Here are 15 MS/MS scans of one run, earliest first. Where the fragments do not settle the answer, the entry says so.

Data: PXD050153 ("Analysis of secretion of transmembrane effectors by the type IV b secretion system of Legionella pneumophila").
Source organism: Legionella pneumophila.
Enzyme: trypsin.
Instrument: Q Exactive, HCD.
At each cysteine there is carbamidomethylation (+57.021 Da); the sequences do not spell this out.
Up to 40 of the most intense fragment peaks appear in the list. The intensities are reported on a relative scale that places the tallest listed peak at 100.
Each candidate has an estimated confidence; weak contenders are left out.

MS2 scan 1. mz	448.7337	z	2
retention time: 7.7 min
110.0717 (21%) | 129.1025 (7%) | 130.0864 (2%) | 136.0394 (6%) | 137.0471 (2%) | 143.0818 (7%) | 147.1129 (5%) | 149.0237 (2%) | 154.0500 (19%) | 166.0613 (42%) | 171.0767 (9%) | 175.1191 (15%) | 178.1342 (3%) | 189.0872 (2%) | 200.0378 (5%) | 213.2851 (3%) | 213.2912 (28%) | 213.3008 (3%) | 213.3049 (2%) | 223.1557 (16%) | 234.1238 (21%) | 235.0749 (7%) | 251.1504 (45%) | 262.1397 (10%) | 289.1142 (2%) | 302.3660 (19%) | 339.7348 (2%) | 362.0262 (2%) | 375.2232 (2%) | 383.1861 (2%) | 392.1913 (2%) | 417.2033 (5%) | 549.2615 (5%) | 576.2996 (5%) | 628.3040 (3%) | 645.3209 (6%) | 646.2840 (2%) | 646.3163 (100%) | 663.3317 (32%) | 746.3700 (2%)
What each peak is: y1 = 175.1191 | y5 = 549.2615 | y6 = 646.3163 | y7^2 = 392.1913 | b2 = 251.1504 | y6-18 = 628.3040 | y7-18^2 = 383.1861 | a2 = 223.1557 | ST-18 internal = 171.0767 | ST internal = 189.0872 | immonium H = 110.0717
Possible sequences:
  IHPSTADR [confident]
Share of listed intensity explained: 47% | Neutral mass: 895.453 Da | Order not fixed by the main ion series: S4-D7

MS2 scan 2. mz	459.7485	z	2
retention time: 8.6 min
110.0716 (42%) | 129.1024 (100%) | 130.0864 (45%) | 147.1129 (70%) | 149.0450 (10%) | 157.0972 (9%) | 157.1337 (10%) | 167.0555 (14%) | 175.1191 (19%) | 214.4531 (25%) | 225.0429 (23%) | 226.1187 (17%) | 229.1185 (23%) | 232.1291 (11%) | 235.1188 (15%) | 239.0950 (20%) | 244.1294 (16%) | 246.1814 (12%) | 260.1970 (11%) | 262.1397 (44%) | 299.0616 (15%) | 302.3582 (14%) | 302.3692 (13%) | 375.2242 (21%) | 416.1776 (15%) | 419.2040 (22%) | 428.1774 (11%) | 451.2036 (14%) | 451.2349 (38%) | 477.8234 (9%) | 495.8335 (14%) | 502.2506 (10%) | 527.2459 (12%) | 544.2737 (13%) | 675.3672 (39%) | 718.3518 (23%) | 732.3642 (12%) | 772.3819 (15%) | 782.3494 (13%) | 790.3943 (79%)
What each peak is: y1 = 147.1129 | y2 = 262.1397 | y3 = 375.2242 | y6 = 675.3672 | y7 = 790.3943 | b2 = 244.1294 | b5 = 544.2737 | b7 = 772.3819 | y1-18 = 129.1024 | y1-17 = 130.0864 | b2-18 = 226.1187 | b4-17 = 428.1774 | b5-17 = 527.2459 | prec-17^2 = 451.2349 | LD internal = 229.1185 | DSNV internal = 416.1776
Possible sequences:
  KDSNVLDK [confident]
Share of listed intensity explained: 60% | Protein: ATP synthase subunit beta (atpD, Q5ZRA1) | Organism: Legionella pneumophila | Neutral mass: 917.482 Da | Order not fixed by the main ion series: S3-V5

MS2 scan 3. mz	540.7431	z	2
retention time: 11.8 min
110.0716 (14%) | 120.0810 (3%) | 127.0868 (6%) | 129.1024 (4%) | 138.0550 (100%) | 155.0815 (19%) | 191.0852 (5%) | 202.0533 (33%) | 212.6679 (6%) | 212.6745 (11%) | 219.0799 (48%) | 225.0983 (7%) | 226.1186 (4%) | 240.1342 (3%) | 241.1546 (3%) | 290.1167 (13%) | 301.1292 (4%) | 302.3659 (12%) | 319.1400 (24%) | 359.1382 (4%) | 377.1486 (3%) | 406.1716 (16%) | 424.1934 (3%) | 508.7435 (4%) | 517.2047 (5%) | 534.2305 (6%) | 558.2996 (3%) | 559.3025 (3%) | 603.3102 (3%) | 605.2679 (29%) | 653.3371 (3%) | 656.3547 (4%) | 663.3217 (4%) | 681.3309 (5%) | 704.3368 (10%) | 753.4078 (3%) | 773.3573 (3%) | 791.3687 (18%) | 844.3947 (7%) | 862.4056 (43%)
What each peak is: y2 = 319.1400 | y3 = 406.1716 | y4 = 534.2305 | y5 = 605.2679 | y6 = 704.3368 | y7 = 791.3687 | y8 = 862.4056 | b2 = 219.0799 | b3 = 290.1167 | b4 = 377.1486 | y2-18 = 301.1292 | y4-17 = 517.2047 | y7-18 = 773.3573 | y8-18 = 844.3947 | b2-64 = 155.0815 | b3-64 = 226.1186 | b4-18 = 359.1382 | a2 = 191.0852 | prec-64^2 = 508.7435 | SH internal = 225.0983 | AQSH internal = 424.1934 | immonium H = 110.0716
Possible sequences:
  AM[+15.9949]ASVAQSHY [confident]
Share of listed intensity explained: 58% | Neutral mass: 1079.472 Da | Order not fixed by the main ion series: A1-M2, H9-Y10

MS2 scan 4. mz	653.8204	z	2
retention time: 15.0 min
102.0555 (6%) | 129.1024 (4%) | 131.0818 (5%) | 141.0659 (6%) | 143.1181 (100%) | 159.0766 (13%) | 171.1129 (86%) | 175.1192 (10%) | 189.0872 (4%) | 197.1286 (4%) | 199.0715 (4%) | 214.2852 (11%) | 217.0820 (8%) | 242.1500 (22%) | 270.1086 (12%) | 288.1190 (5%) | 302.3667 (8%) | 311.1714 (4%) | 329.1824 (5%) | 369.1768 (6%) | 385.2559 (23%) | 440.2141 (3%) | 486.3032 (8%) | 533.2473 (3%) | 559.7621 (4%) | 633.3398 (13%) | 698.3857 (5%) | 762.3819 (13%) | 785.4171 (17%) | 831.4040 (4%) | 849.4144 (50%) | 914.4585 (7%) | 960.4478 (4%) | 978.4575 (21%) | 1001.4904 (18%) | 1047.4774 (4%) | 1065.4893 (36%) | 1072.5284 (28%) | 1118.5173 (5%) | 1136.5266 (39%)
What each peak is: y1 = 175.1192 | y3 = 385.2559 | y4 = 486.3032 | y5 = 633.3398 | y6 = 762.3819 | y7 = 849.4144 | y8 = 978.4575 | y9 = 1065.4893 | y9^2 = 533.2473 | y10 = 1136.5266 | b2 = 171.1129 | b3 = 242.1500 | b4 = 329.1824 | y6-64 = 698.3857 | y7-64 = 785.4171 | y7-18 = 831.4040 | y8-64 = 914.4585 | y8-18 = 960.4478 | y9-64 = 1001.4904 | y9-18 = 1047.4774 | y10-64 = 1072.5284 | y10-18 = 1118.5173 | y10-18^2 = 559.7621 | b4-18 = 311.1714 | b5-18 = 440.2141 | a2 = 143.1181 | AS-28 internal = 131.0818 | AS-18 internal = 141.0659 | AS internal = 159.0766 | SE-28 internal = 189.0872 | SE-18 internal = 199.0715 | SE internal = 217.0820 | ASE-18 internal = 270.1086 | ASE internal = 288.1190 | immonium E = 102.0555
Possible sequences:
  AVASESQ[+0.9840]M[+15.9949]TPLR [confident]
Share of listed intensity explained: 95% | Neutral mass: 1305.626 Da | Order not fixed by the main ion series: A1-V2, P10-L11

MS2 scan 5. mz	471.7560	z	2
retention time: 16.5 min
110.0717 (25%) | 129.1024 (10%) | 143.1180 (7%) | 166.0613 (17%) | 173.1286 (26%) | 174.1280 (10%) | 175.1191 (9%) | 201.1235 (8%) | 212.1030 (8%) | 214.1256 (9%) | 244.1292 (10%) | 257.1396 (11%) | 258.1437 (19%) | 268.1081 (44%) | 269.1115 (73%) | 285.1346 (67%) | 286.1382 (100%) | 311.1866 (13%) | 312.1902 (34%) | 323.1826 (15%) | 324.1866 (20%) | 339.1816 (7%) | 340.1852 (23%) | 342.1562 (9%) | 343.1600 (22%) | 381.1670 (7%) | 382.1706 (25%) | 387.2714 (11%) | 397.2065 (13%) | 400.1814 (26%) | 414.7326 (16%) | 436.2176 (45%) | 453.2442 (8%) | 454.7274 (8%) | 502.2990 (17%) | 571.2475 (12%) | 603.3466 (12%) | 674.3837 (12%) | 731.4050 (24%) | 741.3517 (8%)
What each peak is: y1 = 175.1191 | y3 = 387.2714 | y4 = 502.2990 | y5 = 603.3466 | y6 = 674.3837 | y7 = 731.4050 | y8^2 = 414.7326 | b2 = 212.1030
Possible sequences:
  NPGATN[+0.9840]VLR [probable]
Share of listed intensity explained: 13% | Protein: Glycerol-3-phosphate acyltransferase (plsY, Q5ZT09) | Organism: Legionella pneumophila | Neutral mass: 941.497 Da | Order not fixed by the main ion series: V7-L8

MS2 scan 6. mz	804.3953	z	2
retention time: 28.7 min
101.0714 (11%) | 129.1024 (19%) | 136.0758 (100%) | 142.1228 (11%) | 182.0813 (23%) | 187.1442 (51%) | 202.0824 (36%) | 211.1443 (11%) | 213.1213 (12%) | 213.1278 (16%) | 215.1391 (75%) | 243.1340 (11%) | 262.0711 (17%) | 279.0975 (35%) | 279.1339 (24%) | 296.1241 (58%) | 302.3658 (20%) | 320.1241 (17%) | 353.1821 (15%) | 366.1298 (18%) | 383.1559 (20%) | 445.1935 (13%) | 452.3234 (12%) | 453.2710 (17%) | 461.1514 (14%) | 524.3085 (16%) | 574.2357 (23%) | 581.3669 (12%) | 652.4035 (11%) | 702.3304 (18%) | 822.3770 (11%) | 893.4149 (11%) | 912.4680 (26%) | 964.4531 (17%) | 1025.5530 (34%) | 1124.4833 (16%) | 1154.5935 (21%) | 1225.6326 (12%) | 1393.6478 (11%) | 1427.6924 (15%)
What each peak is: y1 = 182.0813 | y2 = 296.1241 | y3 = 383.1559 | y12 = 1393.6478 | b2 = 215.1391 | b4 = 445.1935 | b5 = 574.2357 | b6 = 702.3304 | b8 = 912.4680 | b9 = 1025.5530 | b10 = 1154.5935 | b11 = 1225.6326 | y2-17 = 279.0975 | y3-17 = 366.1298 | a2 = 187.1442 | SN internal = 202.0824 | PL internal = 211.1443 | IE internal = 243.1340 | KPLI internal = 452.3234 | PLIE internal = 453.2710 | TDDE internal = 461.1514 | PLIEA internal = 524.3085 | immonium Y = 136.0758
Possible sequences:
  ITDDEKPLIEASNY [confident]
Share of listed intensity explained: 72% | Neutral mass: 1606.776 Da | Order not fixed by the main ion series: I1-T2, P7-L8

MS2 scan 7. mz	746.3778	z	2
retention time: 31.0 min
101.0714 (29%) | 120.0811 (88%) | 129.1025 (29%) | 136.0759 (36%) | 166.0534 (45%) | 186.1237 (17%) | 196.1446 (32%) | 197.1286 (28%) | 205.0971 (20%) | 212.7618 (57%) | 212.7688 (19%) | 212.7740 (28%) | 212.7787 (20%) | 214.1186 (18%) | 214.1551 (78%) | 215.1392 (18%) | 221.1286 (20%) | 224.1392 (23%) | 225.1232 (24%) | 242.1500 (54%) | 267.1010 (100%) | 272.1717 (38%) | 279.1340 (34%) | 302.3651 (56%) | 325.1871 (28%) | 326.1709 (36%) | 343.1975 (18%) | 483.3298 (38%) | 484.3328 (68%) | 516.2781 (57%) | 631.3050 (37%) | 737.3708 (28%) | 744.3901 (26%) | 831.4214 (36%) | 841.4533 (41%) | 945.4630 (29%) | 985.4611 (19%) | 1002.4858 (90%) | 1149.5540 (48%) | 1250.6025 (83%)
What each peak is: y2 = 272.1717 | y4 = 516.2781 | y5 = 631.3050 | y6 = 744.3901 | y7 = 831.4214 | y8 = 945.4630 | y9 = 1002.4858 | y10 = 1149.5540 | y11 = 1250.6025 | b2 = 242.1500 | b3 = 343.1975 | y9-17 = 985.4611 | b2-18 = 224.1392 | b2-17 = 225.1232 | b3-18 = 325.1871 | b3-17 = 326.1709 | a1 = 101.0714 | a2 = 214.1551 | prec-18^2 = 737.3708 | LT-18 internal = 197.1286 | FG internal = 205.0971 | LT internal = 215.1392 | immonium F = 120.0811
Possible sequences:
  QLTFGNSIDTE[+14.0157]PR [probable]
Share of listed intensity explained: 59% | Protein: Tol-Pal system protein TolB (tolB, Q5ZV69) | Organism: Legionella pneumophila | Neutral mass: 1490.741 Da | Order not fixed by the main ion series: Q1-L2, T10-E11, P12-R13

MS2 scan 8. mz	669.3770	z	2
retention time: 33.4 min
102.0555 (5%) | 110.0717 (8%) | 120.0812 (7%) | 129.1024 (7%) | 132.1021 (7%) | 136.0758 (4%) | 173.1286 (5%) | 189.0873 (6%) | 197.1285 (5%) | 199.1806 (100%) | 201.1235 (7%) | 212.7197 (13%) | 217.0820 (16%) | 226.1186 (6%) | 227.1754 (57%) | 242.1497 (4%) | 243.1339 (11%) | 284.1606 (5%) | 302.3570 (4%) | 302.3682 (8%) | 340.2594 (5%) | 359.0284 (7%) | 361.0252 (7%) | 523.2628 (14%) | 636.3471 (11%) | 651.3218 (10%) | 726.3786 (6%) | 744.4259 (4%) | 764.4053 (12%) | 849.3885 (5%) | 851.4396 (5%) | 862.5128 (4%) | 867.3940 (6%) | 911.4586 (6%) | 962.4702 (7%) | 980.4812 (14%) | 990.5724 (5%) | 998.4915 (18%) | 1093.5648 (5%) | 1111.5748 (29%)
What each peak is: y1 = 132.1021 | y6 = 726.3786 | y8 = 911.4586 | y9 = 998.4915 | y10 = 1111.5748 | b2 = 227.1754 | b3 = 340.2594 | b8 = 862.5128 | b9 = 990.5724 | y2-18 = 243.1339 | y9-18 = 980.4812 | y10-18 = 1093.5648 | a2 = 199.1806 | LS-28 internal = 173.1286 | SE-28 internal = 189.0873 | LS internal = 201.1235 | SE internal = 217.0820 | LQ internal = 242.1497 | immonium E = 102.0555 | immonium H = 110.0717
Possible sequences:
  LILSGQHLQSEL [confident]
Share of listed intensity explained: 69% | Neutral mass: 1336.739 Da | Order not fixed by the main ion series: G5-Q6, H7-L8, S10-E11

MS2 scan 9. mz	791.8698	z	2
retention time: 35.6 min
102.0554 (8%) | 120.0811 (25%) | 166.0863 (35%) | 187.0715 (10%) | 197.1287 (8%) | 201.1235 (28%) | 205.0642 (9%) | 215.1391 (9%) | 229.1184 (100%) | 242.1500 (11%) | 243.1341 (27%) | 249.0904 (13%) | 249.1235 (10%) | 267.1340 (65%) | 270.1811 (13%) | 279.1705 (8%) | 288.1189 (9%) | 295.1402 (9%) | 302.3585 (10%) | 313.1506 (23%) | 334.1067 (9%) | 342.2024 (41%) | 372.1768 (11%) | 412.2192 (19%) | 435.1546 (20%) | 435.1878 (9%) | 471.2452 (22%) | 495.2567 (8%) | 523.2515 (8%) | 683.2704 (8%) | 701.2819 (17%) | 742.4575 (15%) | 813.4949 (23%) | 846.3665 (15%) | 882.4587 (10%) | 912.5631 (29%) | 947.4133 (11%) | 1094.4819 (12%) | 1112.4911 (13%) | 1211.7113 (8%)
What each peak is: y1 = 166.0863 | y2 = 267.1340 | y6 = 701.2819 | y10 = 1112.4911 | b2 = 229.1184 | b3 = 342.2024 | b4 = 471.2452 | b8 = 882.4587 | y2-18 = 249.1235 | y4-18 = 435.1878 | y6-18 = 683.2704 | y10-18 = 1094.4819 | a2 = 201.1235 | GE internal = 187.0715 | M[+15.9949]G internal = 205.0642 | EL-28 internal = 215.1391 | EL internal = 243.1341 | TM[+15.9949] internal = 249.0904 | GET internal = 288.1189 | PSQ-18 internal = 295.1402 | PSQ internal = 313.1506 | M[+15.9949]GE internal = 334.1067 | ELE internal = 372.1768 | PSQV internal = 412.2192 | TM[+15.9949]GE internal = 435.1546 | immonium E = 102.0554 | immonium F = 120.0811
Possible sequences:
  VELEPSQVTM[+15.9949]GETF [probable]
Share of listed intensity explained: 77% | Neutral mass: 1581.725 Da | Order not fixed by the main ion series: V1-E2, P5-V8, T9-E12

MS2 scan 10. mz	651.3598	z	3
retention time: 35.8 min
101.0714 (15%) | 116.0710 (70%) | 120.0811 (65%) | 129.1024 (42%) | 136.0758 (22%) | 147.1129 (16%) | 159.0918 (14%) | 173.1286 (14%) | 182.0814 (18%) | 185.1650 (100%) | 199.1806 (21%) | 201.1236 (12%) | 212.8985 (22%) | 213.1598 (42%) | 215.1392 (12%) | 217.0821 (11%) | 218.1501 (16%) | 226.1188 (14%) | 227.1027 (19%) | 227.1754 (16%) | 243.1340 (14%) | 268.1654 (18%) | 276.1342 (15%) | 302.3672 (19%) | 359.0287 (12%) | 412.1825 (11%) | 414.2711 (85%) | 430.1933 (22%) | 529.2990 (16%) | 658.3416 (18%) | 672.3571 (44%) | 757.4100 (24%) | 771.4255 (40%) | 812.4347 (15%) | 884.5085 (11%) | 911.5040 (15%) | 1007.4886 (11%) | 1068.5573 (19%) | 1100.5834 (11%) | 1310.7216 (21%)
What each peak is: y1 = 147.1129 | y2 = 218.1501 | y4 = 414.2711 | y5 = 529.2990 | y6 = 672.3571 | y7 = 771.4255 | y8 = 884.5085 | y10 = 1100.5834 | y12 = 1310.7216 | b2 = 213.1598 | b10 = 1068.5573 | y1-18 = 129.1024 | y2-17 = 201.1236 | a2 = 185.1650 | EL-28 internal = 215.1392 | SE internal = 217.0821 | EL internal = 243.1340 | PVA internal = 268.1654 | DDKA internal = 430.1933
Possible sequences:
  IVDDKAPISELVE[+14.0157]DPVAK [probable]
Share of listed intensity explained: 55% | Protein: Bifunctional protein PutA (putA, A0AAN5Q153) | Organism: Legionella pneumophila | Neutral mass: 1951.058 Da | Order not fixed by the main ion series: I1-V2, D3-A6, P7-I8, S9-E10, P15-V16

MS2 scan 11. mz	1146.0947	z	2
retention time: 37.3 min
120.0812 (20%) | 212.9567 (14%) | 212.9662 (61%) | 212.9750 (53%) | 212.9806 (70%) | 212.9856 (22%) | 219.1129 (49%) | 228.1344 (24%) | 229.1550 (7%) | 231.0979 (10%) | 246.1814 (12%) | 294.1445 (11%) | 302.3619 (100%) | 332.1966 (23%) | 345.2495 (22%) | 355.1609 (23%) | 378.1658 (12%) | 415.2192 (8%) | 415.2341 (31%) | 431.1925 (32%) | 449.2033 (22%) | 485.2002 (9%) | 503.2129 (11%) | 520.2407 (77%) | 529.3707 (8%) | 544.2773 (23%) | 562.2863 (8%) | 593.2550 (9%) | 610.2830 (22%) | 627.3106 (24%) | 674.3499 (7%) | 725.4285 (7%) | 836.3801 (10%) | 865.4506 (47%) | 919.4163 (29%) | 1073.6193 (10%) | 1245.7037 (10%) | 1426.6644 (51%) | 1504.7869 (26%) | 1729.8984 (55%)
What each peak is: y2 = 246.1814 | y3 = 345.2495 | y5 = 529.3707 | y10 = 1073.6193 | y12 = 1245.7037 | y15 = 1504.7869 | y18 = 1729.8984 | y18^2 = 865.4506 | b2 = 219.1129 | b3 = 332.1966 | b5 = 562.2863 | y2-17 = 229.1550 | b4-18 = 415.2341 | b5-18 = 544.2773 | EPGA internal = 355.1609 | ALTE internal = 415.2192 | PGAGSD internal = 485.2002 | immonium F = 120.0812
Possible sequences:
  FALTEPGAGSDATSIQSEAIVVK [probable]
Share of listed intensity explained: 37% | Neutral mass: 2290.175 Da | Order not fixed by the main ion series: F1-A2, T4-E5, P6-A8, G9-D11, A12-T13, S14-E18, A19-I20, V22-K23

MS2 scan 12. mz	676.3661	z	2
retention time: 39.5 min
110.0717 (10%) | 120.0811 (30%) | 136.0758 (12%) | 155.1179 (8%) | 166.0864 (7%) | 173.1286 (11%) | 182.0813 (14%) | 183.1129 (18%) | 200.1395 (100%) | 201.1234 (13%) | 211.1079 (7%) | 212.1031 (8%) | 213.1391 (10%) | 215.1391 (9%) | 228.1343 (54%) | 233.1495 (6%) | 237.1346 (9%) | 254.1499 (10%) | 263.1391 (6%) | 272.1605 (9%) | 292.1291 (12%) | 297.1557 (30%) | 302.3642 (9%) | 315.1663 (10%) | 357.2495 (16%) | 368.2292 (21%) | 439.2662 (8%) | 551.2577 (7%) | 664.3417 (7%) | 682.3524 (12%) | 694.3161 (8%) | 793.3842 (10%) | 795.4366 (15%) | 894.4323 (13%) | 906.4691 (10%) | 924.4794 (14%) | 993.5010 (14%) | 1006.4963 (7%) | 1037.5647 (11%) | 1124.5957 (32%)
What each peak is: y3 = 368.2292 | y4 = 439.2662 | y6 = 682.3524 | y7 = 795.4366 | y8 = 924.4794 | y9 = 1037.5647 | y10 = 1124.5957 | b2 = 228.1343 | b3 = 315.1663 | y6-18 = 664.3417 | y8-18 = 906.4691 | b2-17 = 211.1079 | b3-18 = 297.1557 | a2 = 200.1395 | LS-28 internal = 173.1286 | LS-18 internal = 183.1129 | LS internal = 201.1234 | HV internal = 237.1346 | immonium H = 110.0717
Possible sequences:
  NLSLEINEAHVL [confident]
Share of listed intensity explained: 63% | Neutral mass: 1350.718 Da | Order not fixed by the main ion series: N1-L2, N7-E8, H10-L12

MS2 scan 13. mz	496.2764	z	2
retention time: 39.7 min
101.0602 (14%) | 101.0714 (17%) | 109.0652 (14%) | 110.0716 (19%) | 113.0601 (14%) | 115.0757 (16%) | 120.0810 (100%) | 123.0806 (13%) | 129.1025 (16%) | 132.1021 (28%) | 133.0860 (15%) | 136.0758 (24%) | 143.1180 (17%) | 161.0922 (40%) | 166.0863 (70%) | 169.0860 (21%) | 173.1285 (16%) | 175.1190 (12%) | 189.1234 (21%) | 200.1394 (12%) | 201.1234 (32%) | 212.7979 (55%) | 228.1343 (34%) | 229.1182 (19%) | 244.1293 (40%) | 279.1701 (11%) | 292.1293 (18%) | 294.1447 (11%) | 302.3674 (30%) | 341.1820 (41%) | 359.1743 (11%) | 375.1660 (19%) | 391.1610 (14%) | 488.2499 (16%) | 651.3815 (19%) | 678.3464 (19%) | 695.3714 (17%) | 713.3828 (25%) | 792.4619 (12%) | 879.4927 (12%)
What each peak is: y1 = 166.0863 | y2 = 279.1701 | b6 = 713.3828 | b6-18 = 695.3714 | immonium F = 120.0810
Possible sequences:
  EKLDNLIF [unlikely]
Neutral mass: 990.538 Da

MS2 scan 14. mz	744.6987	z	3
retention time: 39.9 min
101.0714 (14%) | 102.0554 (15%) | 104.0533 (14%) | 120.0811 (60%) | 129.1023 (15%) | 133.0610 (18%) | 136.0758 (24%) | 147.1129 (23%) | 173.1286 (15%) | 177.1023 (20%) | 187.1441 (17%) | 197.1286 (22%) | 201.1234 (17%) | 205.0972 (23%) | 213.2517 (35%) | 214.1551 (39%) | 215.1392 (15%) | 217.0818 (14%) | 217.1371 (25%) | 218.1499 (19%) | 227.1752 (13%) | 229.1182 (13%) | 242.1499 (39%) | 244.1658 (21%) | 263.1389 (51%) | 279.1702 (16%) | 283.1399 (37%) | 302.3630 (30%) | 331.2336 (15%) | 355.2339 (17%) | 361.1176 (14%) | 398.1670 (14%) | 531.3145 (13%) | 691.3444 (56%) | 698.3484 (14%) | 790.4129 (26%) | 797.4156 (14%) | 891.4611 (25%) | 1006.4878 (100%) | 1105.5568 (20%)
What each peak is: y1 = 147.1129 | y2 = 218.1499 | y3 = 331.2336 | y5 = 531.3145 | y6 = 691.3444 | y7 = 790.4129 | y8 = 891.4611 | y9 = 1006.4878 | y10 = 1105.5568 | b2 = 242.1499 | b3 = 355.2339 | b7 = 698.3484 | b8 = 797.4156 | y1-18 = 129.1023 | y2-17 = 201.1234 | a1 = 101.0714 | a2 = 214.1551 | DT internal = 217.0818 | II internal = 227.1752 | VE internal = 229.1182 | CAE internal = 361.1176 | immonium E = 102.0554
Possible sequences:
  QIINGN[+0.9840]GVENSVDTVCAELAK [possible]
  QIIN[+0.9840]GNGVENSVDTVCAELAK [possible]
Too few site-determining ions to place the modification firmly.
Protein: Tetratricopeptide repeat domain 8 (lpg0765, Q5ZXG6) | Organism: Legionella pneumophila | Neutral mass: 2231.074 Da

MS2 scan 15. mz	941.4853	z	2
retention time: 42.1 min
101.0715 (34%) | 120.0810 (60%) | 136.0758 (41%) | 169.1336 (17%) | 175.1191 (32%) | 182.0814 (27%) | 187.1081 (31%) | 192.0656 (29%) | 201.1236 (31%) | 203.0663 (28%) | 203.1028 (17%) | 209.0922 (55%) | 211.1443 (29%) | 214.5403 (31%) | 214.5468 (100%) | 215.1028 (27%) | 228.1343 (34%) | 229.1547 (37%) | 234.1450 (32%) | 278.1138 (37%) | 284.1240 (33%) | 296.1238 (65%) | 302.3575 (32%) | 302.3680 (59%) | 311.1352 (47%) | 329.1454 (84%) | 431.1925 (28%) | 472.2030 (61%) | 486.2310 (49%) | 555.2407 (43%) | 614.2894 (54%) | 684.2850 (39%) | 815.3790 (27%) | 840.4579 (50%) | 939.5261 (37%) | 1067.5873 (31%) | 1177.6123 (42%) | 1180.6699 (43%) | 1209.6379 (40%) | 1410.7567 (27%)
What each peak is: y1 = 175.1191 | y11 = 1209.6379 | b2 = 211.1443 | immonium Q = 101.0715 | immonium F = 120.0810 | immonium Y = 136.0758
Possible sequences:
  IPADFQGNGYVNVAFIR with an M+1 precursor [possible]
Neutral mass: 1880.956 Da (M+1 peak)